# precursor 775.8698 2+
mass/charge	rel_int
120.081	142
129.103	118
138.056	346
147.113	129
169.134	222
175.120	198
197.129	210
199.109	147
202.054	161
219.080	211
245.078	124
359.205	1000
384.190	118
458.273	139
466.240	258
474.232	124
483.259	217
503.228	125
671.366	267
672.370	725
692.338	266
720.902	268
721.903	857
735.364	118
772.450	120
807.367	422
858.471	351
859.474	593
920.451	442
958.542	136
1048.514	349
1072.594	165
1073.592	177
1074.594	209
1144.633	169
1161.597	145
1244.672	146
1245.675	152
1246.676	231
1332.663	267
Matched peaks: y1 +R 175.120, y3 +PS 359.205, y4 +D 474.232, y6 +FA 692.338, y7 +D 807.367, y8 +I 920.451, y9 +Q 1048.514, y10 +L 1161.597, y12 +GN 1332.663, b2 +AM[+15.9949] 219.080, b5 +GNL 503.228, immonium F 120.081
First choice: AM[+15.9949]GNLQIDFADPSR (0.99)
Modified residues: oxidation on M2
Molecular formula: C65H103N19O23S
Calculated mass: 1549.7195 Da
Share of listed intensity explained: 35%
Cleavages seen: 9 of 13
Protein: Guanine nucleotide-binding protein G(i) subunit alpha-2 (GNAI2, P04899)
Residues: 87-100
Taxon: Homo sapiens
Observed mass: 1549.725 Da

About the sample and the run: In terms of species, the sample is from Homo sapiens. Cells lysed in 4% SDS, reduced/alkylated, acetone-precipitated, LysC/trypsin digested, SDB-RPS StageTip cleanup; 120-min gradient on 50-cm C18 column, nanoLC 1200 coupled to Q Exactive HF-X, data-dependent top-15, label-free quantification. Sample conditions: strain: U-2 OS; material: cells. The protease used was trypsin. How were the ions fragmented? By HCD.